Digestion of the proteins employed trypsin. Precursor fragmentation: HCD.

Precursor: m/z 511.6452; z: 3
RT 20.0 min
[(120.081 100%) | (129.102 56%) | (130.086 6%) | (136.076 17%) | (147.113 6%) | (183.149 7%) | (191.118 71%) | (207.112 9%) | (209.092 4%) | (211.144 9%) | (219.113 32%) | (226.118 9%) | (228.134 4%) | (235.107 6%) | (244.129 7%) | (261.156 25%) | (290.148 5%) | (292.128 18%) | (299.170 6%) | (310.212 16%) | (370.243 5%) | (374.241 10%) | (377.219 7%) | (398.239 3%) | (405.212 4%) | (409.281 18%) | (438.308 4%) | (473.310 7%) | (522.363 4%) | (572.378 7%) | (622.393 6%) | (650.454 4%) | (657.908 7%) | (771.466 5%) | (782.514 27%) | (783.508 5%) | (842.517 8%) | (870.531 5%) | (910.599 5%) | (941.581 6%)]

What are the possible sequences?
#1 AFAYGLKPIVVINK [very high]

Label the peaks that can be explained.
| m/z | ion |
|---|---|
| 120.081 | F immonium |
| 129.102 | y1-H2O |
| 130.086 | y1-NH3 |
| 136.076 | Y immonium |
| 147.113 | y1 |
| 183.149 | internal PI-CO |
| 191.118 | a2 |
| 207.112 | internal AY-CO |
| 211.144 | internal PI |
| 219.113 | b2 |
| 228.134 | internal IN |
| 235.107 | internal AY |
| 244.129 | y2-NH3 |
| 261.156 | y2 |
| 290.148 | b3 |
| 292.128 | internal AYG |
| 310.212 | internal PIV |
| 374.241 | y3 |
| 405.212 | internal AYGL |
| 409.281 | internal PIVV |
| 438.308 | internal KPIV |
| 473.310 | y4 |
| 522.363 | internal PIVVI |
| 572.378 | y5 |
| 622.393 | y11^2+ |
| 657.908 | y12^2+ |
| 782.514 | y7 |
| 910.599 | y8 |